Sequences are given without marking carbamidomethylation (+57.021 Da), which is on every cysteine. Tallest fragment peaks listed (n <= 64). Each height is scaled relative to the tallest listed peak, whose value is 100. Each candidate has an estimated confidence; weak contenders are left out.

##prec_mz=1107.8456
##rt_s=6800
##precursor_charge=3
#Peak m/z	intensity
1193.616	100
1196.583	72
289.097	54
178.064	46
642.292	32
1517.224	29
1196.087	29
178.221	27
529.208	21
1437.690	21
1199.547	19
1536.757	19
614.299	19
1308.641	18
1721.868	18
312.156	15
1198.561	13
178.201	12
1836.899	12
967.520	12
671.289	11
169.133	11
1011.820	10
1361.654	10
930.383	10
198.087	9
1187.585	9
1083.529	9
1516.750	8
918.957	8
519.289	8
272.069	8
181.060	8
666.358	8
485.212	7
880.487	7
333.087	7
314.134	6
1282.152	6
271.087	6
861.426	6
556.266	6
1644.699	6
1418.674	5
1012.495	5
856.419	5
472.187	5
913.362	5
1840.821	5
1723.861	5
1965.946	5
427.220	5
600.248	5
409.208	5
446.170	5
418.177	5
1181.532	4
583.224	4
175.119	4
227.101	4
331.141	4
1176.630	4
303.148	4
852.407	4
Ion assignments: 175.119 y1, 519.289 y5, 666.358 y6, 880.487 y8, 967.520 y9, 1193.616 y11, 1308.641 y12, 1437.690 y13, 1536.757 y14, 1721.868 y16, 1836.899 y17, 918.957 y17²⁺, 1965.946 y18, 1083.529 y20²⁺, 1196.583 y22²⁺, 1361.654 y25²⁺, 1517.224 y28²⁺, 1011.820 y28³⁺, 289.097 b2, 485.212 b4, 600.248 b5, 930.383 b8, 1187.585 y22-H2O²⁺, 271.087 b2-H2O, 272.069 b2-NH3, 583.224 b5-NH3, 913.362 b8-NH3, 227.101 PE internal, 312.156 PVD internal, 314.134 PES internal, 331.141 CGI internal, 333.087 DCG internal, 427.220 IPES internal, 446.170 DCGI internal, 472.187 PVDC internal, 529.208 PVDCG internal, 556.266 PESIE internal, 642.292 PVDCGI internal, 671.289 PESIEN(+0.98) internal
Likeliest peptide: CQPVDCGIPESIEN(+0.98)GKVEDPESTLFGSVTR [99%]
Calculated monoisotopic mass: 3320.5177 Da
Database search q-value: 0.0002

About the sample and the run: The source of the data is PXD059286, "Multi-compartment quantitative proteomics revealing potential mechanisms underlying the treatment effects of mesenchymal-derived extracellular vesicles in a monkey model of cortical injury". Sample origin: Macaca mulatta. Sample details: material: depleted plasma; health: cortical injury of primary motor cortex; time: 14 days after injury (before second infusion). The protease here was trypsin. Fragmentation: HCD; instrument: Orbitrap Fusion Lumos.